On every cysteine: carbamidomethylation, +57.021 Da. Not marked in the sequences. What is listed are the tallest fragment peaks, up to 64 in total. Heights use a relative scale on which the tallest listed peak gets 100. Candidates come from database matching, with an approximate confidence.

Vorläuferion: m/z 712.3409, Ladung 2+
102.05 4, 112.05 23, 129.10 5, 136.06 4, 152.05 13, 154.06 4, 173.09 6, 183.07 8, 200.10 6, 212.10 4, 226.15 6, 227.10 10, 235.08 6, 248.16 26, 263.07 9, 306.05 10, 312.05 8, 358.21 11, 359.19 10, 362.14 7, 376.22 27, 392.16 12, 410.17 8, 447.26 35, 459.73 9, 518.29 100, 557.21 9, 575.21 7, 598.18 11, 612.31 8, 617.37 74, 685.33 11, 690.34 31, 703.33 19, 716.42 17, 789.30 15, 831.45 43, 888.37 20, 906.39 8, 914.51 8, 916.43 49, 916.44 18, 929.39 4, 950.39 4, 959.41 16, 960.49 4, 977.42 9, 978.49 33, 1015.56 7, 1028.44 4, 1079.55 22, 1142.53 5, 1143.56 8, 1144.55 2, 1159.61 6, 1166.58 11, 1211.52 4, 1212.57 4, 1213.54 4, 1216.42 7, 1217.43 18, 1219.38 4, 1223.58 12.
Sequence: EAGSTM(ox)DVVAAQTK [99%]
Modifications: oxidation on M6; Elemental formula: C57H98N16O24S; Theoretical neutral mass: 1422.6661 Da; Error: +0.8 ppm; Organism: Arabidopsis thaliana; Measured neutral mass: 1422.667 Da; Residues whose order the peaks leave open: E1-A2, T13-K14
What each peak is:
248.16 y2
376.22 y3
447.26 y4
518.29 y5
617.37 y6
716.42 y7
831.45 y8
978.49 y9
1079.55 y10
1166.58 y11
1223.58 y12
612.31 y12(2+)
906.39 b9
977.42 b10
358.21 y3-H2O
359.19 y3-NH3
960.49 y9-H2O
183.07 b2-H2O
575.21 b6-H2O
789.30 b8-H2O
888.37 b9-H2O
959.41 b10-H2O
102.05 a1
173.09 a2
703.33 parent-H2O(2+)
200.10 int(AQ)

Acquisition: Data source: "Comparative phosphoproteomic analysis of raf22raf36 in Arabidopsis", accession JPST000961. Organism: Arabidopsis thaliana. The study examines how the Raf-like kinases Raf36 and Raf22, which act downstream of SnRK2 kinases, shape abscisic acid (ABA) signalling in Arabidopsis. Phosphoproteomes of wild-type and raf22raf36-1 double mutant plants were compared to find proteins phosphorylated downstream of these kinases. Phosphopeptide-enriched protein digests from Arabidopsis plants analysed by LC-MS/MS on a TripleTOF 5600. Proteins were digested with trypsin. For these measurements the instrument was TripleTOF 5600.